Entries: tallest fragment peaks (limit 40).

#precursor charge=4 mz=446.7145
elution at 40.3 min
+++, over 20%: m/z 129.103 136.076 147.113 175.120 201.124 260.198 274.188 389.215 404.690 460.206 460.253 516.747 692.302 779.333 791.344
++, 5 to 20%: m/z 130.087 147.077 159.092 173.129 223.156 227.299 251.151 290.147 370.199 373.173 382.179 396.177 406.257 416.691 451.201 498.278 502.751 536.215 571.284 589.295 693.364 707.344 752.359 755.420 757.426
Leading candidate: SSLHDGGHQIYEADVR (99%)
Modified residues: none | Bond coverage: 8 of 15 | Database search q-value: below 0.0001 | Measured neutral mass: 1782.829 Da | Residues whose order the peaks leave open: S1-H8
Annotated peaks: y2 = 274.188; b9 2+ = 460.206; Imm-Y = 136.076; y3 = 389.215; y1 = 175.120; internal-SL = 201.124; b10 2+ = 516.747; b8 = 791.344; y4 = 460.253; y5 = 589.295; internal-SL-CO = 173.129; y6 = 752.359; b8 2+ = 396.177; y5-H2O = 571.284; a2 = 147.077; internal-LH = 251.151; b9-H2O 2+ = 451.201; internal-LH-CO = 223.156

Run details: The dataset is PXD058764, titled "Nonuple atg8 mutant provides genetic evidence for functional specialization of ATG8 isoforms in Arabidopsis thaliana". This sample is of Arabidopsis thaliana origin. The sample: strain: Col-0; material: seedlings, 7-day-old; extract: streptavidin pull-down of biotinylated proteins, on-bead trypsin digest. Digestion: trypsin. Peptides were fragmented with HCD and the spectra were recorded on Orbitrap Exploris 480.